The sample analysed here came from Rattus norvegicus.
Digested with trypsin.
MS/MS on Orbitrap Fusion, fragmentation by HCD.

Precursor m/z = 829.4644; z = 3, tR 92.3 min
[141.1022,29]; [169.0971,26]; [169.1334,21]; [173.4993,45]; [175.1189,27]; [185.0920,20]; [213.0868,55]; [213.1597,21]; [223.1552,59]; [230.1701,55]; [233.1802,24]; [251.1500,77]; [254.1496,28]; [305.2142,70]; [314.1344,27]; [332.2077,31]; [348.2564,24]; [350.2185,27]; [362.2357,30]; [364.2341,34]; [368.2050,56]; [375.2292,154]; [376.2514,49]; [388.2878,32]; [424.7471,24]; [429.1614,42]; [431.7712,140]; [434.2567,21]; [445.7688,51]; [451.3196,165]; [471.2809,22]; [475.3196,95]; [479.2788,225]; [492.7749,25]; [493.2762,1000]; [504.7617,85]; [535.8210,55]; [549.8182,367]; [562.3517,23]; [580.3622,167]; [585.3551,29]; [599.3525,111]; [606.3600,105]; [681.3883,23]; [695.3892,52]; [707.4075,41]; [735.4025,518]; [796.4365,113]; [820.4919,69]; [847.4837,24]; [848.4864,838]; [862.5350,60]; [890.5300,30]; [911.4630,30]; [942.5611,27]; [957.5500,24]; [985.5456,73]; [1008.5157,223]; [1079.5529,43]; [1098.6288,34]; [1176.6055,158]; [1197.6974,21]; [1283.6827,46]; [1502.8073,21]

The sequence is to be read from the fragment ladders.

The precursor has m/z 829.4644 and charge 3+, which gives a neutral mass of 2485.371 Da.

From the C-terminus, the y series, with water plus one proton (19.018) as its origin:
y1 451.3196: +432.3018 = K(+304.21)
y2 580.3622: +129.0426 = E
y3 695.3892: +115.0270 = D
y4 796.4365: +101.0473 = T
y5 911.4630: +115.0265 = D
y6 1008.5157: +97.0527 = P
y7 1079.5529: +71.0372 = A
y8 1176.6055: +97.0526 = P
Beyond the last y ion, up to the whole peptide (MH+): 1309.77 = residues not identified by this step

Here is the b series, read from the N-terminus and starting from a proton (1.007):
b1 362.2357: +361.2284 = G with the terminal +304.21
b2 475.3196: +113.0839 = L/I
b3 606.3600: +131.0404 = M
b4 735.4025: +129.0425 = E
b5 848.4864: +113.0839 = L/I
b6 985.5456: +137.0592 = H
b7 1098.6288: +113.0832 = L/I
b8 1197.6974: +99.0686 = V

Between the cleavages of b 1197.6974 and y 1176.6055, by the precursor mass: 113.08 = L/I

The matched peptide is (+304.21)-GLMELHLVLPAPDTDEK(+304.21), calculated mass 2485.375 Da. The masses do not tell L from I, so that choice is not read from the ladders.

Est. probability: 0.99
Assigned peaks: int(PA-CO) (141.10), int(PA) (169.10), int(PD-CO) (185.09), int(PD) (213.09), int(LV) (213.16), int(LH-CO) (223.16), int(LH) (251.15), intact tag (305.21), int(PDT) (314.13), int(HLV) (350.22), b1 (362.24), int(LHL) (364.23), int(PDTD) (429.16), y1 (451.32), b2 (475.32), b6^2 (493.28), y6^2 (504.76), b7^2 (549.82), y2-H2O (562.35), y2 (580.36), b8^2 (599.35), b3 (606.36), y3 (695.39), a4 (707.41), b4 (735.40), y4 (796.44), a5 (820.49), b5 (848.49), y5 (911.46), a6 (957.55), b6 (985.55), y6 (1008.52), y7 (1079.55), b7 (1098.63), y8 (1176.61), b8 (1197.70)